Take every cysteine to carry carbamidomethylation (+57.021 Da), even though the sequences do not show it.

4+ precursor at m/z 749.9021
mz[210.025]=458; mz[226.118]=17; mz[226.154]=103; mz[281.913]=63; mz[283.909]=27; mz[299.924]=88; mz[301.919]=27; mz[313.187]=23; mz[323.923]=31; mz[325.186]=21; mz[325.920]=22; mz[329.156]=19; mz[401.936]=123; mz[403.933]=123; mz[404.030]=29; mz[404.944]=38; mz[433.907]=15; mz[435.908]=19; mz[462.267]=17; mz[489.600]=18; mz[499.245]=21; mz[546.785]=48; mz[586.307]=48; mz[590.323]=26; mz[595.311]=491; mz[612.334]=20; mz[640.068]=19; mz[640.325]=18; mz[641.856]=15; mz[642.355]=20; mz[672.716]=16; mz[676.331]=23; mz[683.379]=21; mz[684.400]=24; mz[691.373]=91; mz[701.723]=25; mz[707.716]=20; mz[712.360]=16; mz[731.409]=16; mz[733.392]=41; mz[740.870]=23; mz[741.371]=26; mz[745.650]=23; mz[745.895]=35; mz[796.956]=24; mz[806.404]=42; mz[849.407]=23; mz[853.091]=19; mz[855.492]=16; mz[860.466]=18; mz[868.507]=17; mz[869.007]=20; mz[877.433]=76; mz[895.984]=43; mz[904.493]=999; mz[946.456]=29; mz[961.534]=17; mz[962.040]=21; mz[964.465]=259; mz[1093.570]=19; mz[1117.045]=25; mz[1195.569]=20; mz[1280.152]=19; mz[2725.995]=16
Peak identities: 462.267 y4; 590.323 y5 +Q; 691.373 y6 +T; 806.404 y7 +D; 877.433 y8 +A; 964.465 y9 +S; 546.785 y10^2 +K; 595.311 y11^2 +P; 329.156 b3 +RGD; 683.379 b7; 641.856 b12^2; 904.493 b17^2; 946.456 y9-H2O; 586.307 y11-H2O^2; 895.984 b17-NH3^2; 745.650 precursor-NH3^4; 226.154 PK internal; 313.187 PKS internal; 642.355 b12^2+i; 745.895 precursor-NH3^4+i
Peptide call: RGDVLAAWSGIRPLVTDPKSADTQSISR
Est. probability: 0.90
Mass error: -1.5 ppm
Matched intensity: 59%
Order not fixed by the main ion series: R1-D3, V4-A7, W8-R12, P13-D17, S25-R28

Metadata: Species in the dataset: Homo sapiens and Mus musculus. Enzyme: trypsin. Mass spectrometer: Q Exactive.